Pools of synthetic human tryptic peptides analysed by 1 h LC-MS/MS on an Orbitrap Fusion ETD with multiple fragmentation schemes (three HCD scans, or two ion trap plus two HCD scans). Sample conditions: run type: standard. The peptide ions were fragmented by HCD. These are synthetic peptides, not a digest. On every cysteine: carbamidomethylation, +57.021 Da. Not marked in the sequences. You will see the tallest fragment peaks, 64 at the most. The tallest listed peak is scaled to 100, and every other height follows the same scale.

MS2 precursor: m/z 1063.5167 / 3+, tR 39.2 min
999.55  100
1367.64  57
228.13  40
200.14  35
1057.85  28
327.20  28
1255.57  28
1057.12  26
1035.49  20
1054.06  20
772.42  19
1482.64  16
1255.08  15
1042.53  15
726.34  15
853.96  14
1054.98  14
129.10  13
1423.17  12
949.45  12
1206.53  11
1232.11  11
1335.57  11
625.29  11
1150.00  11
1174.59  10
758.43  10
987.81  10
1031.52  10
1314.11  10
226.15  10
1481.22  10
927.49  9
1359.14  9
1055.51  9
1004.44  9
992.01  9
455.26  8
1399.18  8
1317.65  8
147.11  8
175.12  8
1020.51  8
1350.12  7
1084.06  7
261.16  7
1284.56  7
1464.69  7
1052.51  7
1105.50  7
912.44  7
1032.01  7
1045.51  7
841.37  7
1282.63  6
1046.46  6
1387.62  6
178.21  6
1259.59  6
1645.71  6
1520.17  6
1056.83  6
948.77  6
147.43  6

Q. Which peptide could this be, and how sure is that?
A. NIVQPKPLPSQFGHYFETTYDTSYNNK
Probability correct: 0.99

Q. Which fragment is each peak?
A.
- y1-H2O, 129.10
- y1, 147.11
- a2, 200.14
- int(PK), 226.15
- b2, 228.13
- y2, 261.16
- b3, 327.20
- b4, 455.26
- y5, 625.29
- y6, 726.34
- b14(2+), 772.42
- y7, 841.37
- b15(2+), 853.96
- b16(2+), 927.49
- y25(3+), 987.81
- b17(2+), 992.01
- y8, 1004.44
- b18(2+), 1042.53
- parent-NH3(3+), 1057.85
- b19-H2O(2+), 1084.06
- y19(2+), 1150.00
- b20(2+), 1174.59
- y10, 1206.53
- b21(2+), 1232.11
- y21(2+), 1255.08
- y21(2+) M+1, 1255.57
- b22(2+), 1282.63
- b23-NH3(2+), 1317.65
- y11, 1335.57
- y23-NH3(2+), 1359.14
- y23(2+), 1367.64
- b24-NH3(2+), 1399.18
- y24-NH3(2+), 1423.17
- b25(2+), 1464.69
- y25(2+), 1481.22
- y12, 1482.64
- y13, 1645.71